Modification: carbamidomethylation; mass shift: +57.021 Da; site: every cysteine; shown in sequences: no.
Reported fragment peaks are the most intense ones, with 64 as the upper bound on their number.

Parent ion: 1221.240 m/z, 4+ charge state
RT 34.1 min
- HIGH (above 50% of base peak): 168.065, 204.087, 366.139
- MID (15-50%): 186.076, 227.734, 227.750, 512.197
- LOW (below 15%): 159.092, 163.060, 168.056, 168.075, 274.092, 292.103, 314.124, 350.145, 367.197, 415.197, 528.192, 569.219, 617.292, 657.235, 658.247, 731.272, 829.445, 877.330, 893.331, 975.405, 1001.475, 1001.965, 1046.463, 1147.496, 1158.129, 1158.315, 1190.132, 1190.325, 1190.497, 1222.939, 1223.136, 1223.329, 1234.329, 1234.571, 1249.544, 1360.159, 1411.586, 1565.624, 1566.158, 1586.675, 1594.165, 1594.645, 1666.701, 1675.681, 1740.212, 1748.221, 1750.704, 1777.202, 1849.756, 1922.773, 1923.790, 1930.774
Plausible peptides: unassigned
Precursor neutral mass: 4880.931 Da

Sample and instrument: Digested with trypsin. The method of fragmentation was HCD.